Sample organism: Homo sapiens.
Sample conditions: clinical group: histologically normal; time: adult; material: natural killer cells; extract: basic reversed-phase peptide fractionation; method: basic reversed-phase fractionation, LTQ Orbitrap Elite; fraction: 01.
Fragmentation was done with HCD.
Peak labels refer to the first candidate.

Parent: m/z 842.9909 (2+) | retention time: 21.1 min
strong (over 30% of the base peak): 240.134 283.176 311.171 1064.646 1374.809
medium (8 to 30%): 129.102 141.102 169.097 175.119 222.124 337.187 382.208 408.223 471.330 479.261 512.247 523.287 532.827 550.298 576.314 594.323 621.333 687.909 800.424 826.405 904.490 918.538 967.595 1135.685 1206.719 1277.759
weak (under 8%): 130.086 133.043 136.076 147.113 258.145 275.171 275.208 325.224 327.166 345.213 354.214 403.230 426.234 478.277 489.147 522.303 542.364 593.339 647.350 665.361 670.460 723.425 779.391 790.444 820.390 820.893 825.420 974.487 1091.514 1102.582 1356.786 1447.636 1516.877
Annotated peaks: 129.102: y1-H2O+; 130.086: y1-NH3+; 141.102: a2+; 147.113: y1+; 169.097: b2+; 222.124: b3-H2O+; 240.134: b3+; 258.145: EK internal; 275.208: y2+; 283.176: a4+; 311.171: b4+; 325.224: PVK internal; 337.187: PAAP internal; 408.223: b5+; 426.234: PAEK internal; 471.330: y4+; 479.261: b6+; 522.303: a7+; 523.287: PPAEK internal; 532.827: y10++; 542.364: y5+; 550.298: b7+; 593.339: a8+; 594.323: PPAEKA internal; 621.333: b8+; 647.350: b15-H2O++; 670.460: y6+; 687.909: y14++; 723.425: y15++; 967.595: y9+; 1064.646: y10+; 1135.685: y11+; 1206.719: y12+; 1277.759: y13+; 1374.809: y14+; 1516.877: y16+
Shortlist:
  APAAPAAAPPAEKAPVKK (confidence 0.99)
Chemical formula: C77H129N21O21; Mass error: +0.0 ppm; Cleavages seen: 13 of 17; Protein: Histone H1.2 (H1-2, P16403); Residues: 5-22; Taxon: Homo sapiens; Precursor neutral mass: 1683.967 Da